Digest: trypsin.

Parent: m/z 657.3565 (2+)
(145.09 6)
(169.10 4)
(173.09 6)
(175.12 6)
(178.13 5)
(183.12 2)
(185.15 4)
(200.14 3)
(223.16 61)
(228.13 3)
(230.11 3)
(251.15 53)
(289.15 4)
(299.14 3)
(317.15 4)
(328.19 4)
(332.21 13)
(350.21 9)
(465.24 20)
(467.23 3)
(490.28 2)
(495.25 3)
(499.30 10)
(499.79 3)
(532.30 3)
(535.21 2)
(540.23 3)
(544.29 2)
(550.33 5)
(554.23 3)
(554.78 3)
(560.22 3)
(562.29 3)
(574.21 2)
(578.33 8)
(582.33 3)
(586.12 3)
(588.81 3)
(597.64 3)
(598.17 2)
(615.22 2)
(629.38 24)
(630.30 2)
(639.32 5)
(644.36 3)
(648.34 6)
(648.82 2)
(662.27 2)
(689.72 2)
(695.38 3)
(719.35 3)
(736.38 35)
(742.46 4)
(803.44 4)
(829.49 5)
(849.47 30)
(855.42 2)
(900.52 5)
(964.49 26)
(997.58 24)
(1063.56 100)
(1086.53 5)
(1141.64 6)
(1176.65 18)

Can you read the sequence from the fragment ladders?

Taking the precursor at m/z 657.3565 with its charge of 2+, we get a neutral mass of 1312.698 Da.

y ladder from the C-terminus, baseline water + proton = 19.018:
y1 175.12: +156.10 = R
y? 639.32: +464.20 = a gap, not read here
y? 736.38: +97.06 = P
y? 849.47: +113.09 = L/I
y? 964.49: +115.02 = D
y? 1063.56: +99.07 = V
y? 1176.65: +113.09 = L/I
Final y -> MH+: 137.06 = H

b ladder, read from the N-terminal end, beginning with a proton (1.007):
b2 251.15: +250.14 = possibly H + L/I (order not shown)
b3 350.21: +99.06 = V
b4 465.24: +115.03 = D
b5 578.33: +113.09 = L/I

So far the sequence reads HLVDLP<gap 464.20>R, with masses in place of the unread parts. Each L may be isoleucine.

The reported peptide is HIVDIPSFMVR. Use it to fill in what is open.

464.20 Da is SFMV, whose residues add up to 464.209.
The peptide's calculated mass is 1312.696 Da.

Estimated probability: 99%
Interpreted peaks:
  175.12 y1 +R
  639.32 y5
  736.38 y6 +P
  849.47 y7 +I
  964.49 y8 +D
  1063.56 y9 +V
  1176.65 y10 +I
  251.15 b2 +HI
  350.21 b3 +V
  465.24 b4 +D
  578.33 b5 +I
  719.35 y6-NH3
  332.21 b3-H2O
  223.16 a2
  550.33 a5
  328.19 int(IVD)